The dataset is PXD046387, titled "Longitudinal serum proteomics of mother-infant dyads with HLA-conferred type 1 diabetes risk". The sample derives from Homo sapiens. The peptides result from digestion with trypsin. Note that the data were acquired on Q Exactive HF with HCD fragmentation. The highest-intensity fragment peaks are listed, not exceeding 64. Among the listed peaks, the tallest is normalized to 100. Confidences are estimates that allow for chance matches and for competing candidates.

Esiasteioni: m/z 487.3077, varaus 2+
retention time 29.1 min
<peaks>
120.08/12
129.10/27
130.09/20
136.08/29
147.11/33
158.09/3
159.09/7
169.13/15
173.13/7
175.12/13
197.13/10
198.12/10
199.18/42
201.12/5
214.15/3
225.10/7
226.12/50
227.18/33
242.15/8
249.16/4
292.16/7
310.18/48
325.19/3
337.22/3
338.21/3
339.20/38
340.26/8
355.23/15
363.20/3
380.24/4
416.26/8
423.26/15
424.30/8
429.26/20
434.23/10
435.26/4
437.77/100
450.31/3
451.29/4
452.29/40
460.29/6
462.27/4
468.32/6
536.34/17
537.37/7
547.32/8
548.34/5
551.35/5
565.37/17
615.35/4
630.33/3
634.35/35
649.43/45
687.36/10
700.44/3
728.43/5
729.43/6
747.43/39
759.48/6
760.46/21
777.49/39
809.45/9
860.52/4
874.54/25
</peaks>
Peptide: APK(+27.99)LLIYK
Match confidence: 60%
Close rivals: (+27.99)-APKLLIYK (prob. 30%)
Too few site-determining ions to place the modification firmly.
From protein: Immunoglobulin kappa variable 1-5 (IGKV1-5, P01602) | Location: 65-72 | Organism: Homo sapiens
Matched peaks, taking the likeliest candidate: y1 at 147.11; y2 at 310.18; y3 at 423.26; y4 at 536.34; y5 at 649.43; b3 at 325.19; b5 at 551.35; y1-H2O at 129.10; y1-NH3 at 130.09; y2-H2O at 292.16; LLI internal at 340.26; imm. Y at 136.08